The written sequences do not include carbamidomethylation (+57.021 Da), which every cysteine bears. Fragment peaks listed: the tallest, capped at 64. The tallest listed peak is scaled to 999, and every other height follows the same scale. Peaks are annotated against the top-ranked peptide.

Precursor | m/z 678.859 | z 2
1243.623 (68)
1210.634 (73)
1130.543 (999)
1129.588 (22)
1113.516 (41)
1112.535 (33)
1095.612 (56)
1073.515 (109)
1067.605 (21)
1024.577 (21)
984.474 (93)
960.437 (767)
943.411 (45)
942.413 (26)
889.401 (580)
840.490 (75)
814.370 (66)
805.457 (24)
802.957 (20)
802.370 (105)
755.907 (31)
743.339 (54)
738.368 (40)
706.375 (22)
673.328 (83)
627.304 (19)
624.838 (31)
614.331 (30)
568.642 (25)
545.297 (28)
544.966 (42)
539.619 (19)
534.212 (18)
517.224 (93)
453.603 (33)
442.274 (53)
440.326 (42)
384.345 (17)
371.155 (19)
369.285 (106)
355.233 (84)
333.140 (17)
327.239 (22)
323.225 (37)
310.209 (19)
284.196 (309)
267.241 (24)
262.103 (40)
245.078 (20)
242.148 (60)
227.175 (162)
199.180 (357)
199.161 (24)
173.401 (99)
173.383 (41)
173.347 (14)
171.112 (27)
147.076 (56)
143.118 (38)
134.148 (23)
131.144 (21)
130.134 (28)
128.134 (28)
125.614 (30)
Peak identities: y1 (147.08), y2 (262.10), y3 (333.14), y5 (517.22), y6 (673.33), y7 (802.37), y8 (889.40), y9 (960.44), y10 (1073.52), y11 (1130.54), y12 (1243.62), b2 (227.18), b3 (284.20), b8 (840.49), b10 (1024.58), b11 (1095.61), b12 (1210.63), y2-NH3 (245.08), y9-NH3 (943.41), y11-H2O (1112.54), y11-NH3 (1113.52), a2 (199.18), internal-LG-CO (143.12), internal-LG (171.11), internal-GLA (242.15), internal-LGLA (355.23), internal-PSAD (371.16)
What it could be:
* LLGLASERPSADQ: near certain, 99%
PTMs: none; Calculated mass: 1355.7045 Da; Bond coverage: 11 of 12; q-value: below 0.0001; From protein: Uncharacterized protein (FEAC_12110, A0A0D8FUY0); Precursor neutral mass: 1355.703 Da; Termini: one end was not made by the enzyme; Order not shown by the fragments: P9-S10

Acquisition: Derived from Ferrimicrobium acidiphilum DSM 19497. Conditions of this sample: run type: fraction series; strain: DSM 19497; material: cells; fraction: basic reverse phase fraction 10. Proteolytic enzyme: trypsin. Fragmentation was carried out by HCD, with Orbitrap Fusion as the instrument.